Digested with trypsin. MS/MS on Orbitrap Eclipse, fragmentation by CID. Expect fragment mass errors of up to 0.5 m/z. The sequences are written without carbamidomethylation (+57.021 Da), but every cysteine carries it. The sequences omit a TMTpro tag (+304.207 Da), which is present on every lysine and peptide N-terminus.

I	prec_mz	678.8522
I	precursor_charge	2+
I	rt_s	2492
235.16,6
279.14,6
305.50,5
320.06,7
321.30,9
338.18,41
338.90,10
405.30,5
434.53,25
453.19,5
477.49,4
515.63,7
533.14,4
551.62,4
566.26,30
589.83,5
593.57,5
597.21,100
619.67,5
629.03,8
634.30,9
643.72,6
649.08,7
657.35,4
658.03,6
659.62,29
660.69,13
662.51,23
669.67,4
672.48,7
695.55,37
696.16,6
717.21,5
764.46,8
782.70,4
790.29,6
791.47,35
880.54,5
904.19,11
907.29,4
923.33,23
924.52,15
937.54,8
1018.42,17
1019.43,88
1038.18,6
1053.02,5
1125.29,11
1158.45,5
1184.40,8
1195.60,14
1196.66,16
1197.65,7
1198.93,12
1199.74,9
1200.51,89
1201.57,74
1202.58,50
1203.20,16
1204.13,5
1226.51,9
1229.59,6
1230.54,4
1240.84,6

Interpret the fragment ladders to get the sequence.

The 2+ precursor at m/z 678.8522 corresponds to a neutral mass of 1355.690 Da.

y series, read from the C-terminus, starting from water plus a proton (19.018):
y2 338.18: +319.16 = possibly R + Y (order not shown)
y3 453.19: +115.01 = D
y4 566.26: +113.07 = L/I
y5 695.55: +129.29 = E
y7 923.33: +227.78 = possibly D + L/I, or E + V, or M + P, or N + N (order not shown)
The whole peptide (MH+) lies 433.37 above the last y ion, matching E with the terminal +304.21

The b series is read from the N-terminus and starts from a proton (1.007):
b1 434.53: +433.52 = E with the terminal +304.21
b2 533.14: +98.61 = V
b3 662.51: +129.37 = E
b4 791.47: +128.96 = E
b6 1019.43: +227.96 = possibly D + L/I, or E + V, or M + P, or N + N (order not shown)
Spacing between the final b ion and MH+ minus water: 319.26 = possibly R + Y (order not shown)

Partial sequence: EVEELD{319.16}. Each L may be isoleucine.

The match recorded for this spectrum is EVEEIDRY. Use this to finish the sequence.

319.16: RY, 319.164 by calculation
Peptide mass: 1355.689 Da (calculated).

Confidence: confident, 99%
Peaks accounted for: {"y2": 338.18, "y3": 453.19, "y4": 566.26, "y5": 695.55, "y7": 923.33, "b1": 434.53, "b2": 533.14, "b3": 662.51, "b4": 791.47, "b6": 1019.43, "y2-NH3": 321.30, "a3": 634.30, "y7 13C": 924.52}